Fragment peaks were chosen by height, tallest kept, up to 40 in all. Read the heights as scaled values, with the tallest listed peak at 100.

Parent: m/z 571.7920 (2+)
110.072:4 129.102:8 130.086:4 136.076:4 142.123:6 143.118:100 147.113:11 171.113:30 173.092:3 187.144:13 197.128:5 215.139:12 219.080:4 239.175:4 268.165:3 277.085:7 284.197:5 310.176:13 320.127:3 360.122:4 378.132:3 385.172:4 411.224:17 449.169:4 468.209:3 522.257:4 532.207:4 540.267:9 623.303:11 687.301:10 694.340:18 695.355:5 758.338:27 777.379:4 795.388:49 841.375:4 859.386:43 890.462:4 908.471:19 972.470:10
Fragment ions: y1 (147.113) | y2 (310.176) | y3 (411.224) | y4 (540.267) | y5 (687.301) | y6 (758.338) | y7 (859.386) | y8 (972.470) | b2 (171.113) | b3 (284.197) | y1-H2O (129.102) | y1-NH3 (130.086) | y4-H2O (522.257) | y5-CH4SO (623.303) | y6-CH4SO (694.340) | y7-CH4SO (795.388) | y7-H2O (841.375) | y8-CH4SO (908.471) | a2 (143.118) | internal-TA (173.092) | internal-IT-CO (187.144) | internal-IT-H2O (197.128) | internal-IT (215.139) | internal-AM(ox) (219.080) | internal-M(ox)E (277.085) | internal-TAM(ox) (320.127) | internal-M(ox)ET-H2O (360.122) | internal-M(ox)ET (378.132) | internal-TAM(ox)E (449.169) | immonium Y (136.076)
Likeliest peptide: GIITAM(ox)ETYK (99%)
PTMs: oxidation on M6 | Chemical formula: C50H83N11O17S | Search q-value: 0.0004 | Neutral mass: 1141.569 Da

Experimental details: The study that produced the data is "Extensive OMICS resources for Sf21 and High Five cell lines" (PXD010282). Organisms in this study: Spodoptera frugiperda and Trichoplusia ni. Conditions of this sample: strain: Sf21; material: cells; extract: tryptic peptides, high pH reversed-phase prefractionated; method: MaxQuant Andromeda peak list, HCD FTMS. The digest was prepared with trypsin. Fragment peaks have been charge-reduced to 1+ wherever their charge could be determined.